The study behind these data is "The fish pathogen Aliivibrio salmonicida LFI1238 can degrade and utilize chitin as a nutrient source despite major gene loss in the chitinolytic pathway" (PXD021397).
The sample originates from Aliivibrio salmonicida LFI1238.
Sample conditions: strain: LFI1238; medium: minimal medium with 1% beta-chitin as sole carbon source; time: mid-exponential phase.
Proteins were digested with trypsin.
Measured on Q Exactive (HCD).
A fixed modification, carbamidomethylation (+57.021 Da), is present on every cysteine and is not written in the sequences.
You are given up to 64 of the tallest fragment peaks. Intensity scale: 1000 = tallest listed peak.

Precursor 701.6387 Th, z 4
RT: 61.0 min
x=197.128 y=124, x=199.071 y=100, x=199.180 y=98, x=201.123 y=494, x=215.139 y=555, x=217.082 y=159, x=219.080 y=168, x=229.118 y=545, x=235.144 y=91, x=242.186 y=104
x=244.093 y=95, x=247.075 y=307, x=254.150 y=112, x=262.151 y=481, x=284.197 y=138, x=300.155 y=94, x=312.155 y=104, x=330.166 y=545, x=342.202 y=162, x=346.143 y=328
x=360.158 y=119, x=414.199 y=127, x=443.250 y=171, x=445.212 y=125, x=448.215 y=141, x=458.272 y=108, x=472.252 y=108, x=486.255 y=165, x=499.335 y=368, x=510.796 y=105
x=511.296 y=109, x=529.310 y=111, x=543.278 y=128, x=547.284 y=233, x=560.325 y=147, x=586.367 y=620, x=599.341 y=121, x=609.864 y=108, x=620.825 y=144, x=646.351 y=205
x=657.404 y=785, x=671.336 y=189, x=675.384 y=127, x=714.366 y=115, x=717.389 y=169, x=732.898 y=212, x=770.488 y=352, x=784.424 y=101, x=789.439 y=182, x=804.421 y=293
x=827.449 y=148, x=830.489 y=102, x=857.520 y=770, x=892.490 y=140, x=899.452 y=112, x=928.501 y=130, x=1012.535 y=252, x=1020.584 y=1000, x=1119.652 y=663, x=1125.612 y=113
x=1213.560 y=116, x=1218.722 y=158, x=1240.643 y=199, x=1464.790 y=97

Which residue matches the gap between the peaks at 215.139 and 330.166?
The observed gap, 115.027, agrees with the residue mass of aspartate (D), 115.027.

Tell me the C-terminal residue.
Residue: lysine (K).

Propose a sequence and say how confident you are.
TIDLIKEDLGQIDMVVYSLASPVRK
Probability correct: 99%
Also possible: none

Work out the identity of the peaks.
b2-H2O at 197.128, internal SL at 201.123, b2 at 215.139, internal DM-CO at 219.080, internal ID at 229.118, internal IK at 242.186, internal DM at 247.075, b3-H2O at 312.155, b3 at 330.166, internal IDL at 342.202, internal DMV at 346.143, internal IDM at 360.158, internal DLGQ at 414.199, b4 at 443.250, internal DMVV at 445.212, internal IKED at 486.255, y4 at 499.335, y9++ at 510.796, y9++ isotope at 511.296, y10++ at 560.325, y5 at 586.367, y11++ at 609.864, y6 at 657.404, y12++ at 675.384, y13++ at 732.898, y7 at 770.488, y14++ at 789.439, y8 at 857.520, b8 at 928.501, y9 at 1020.584, y10 at 1119.652, y11 at 1218.722, y13 at 1464.790

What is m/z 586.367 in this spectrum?
m/z 586.367 is due to y5, that is, the last 5 residues (SPVRK), charge 1+.

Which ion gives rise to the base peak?
You are looking at y9 at m/z 1020.584, which corresponds to the last 9 residues (YSLASPVRK), charge 1+.

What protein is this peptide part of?
Enoyl-[acyl-carrier-protein] reductase [NADH] (fabV, B6EHQ2), residues 121 to 145.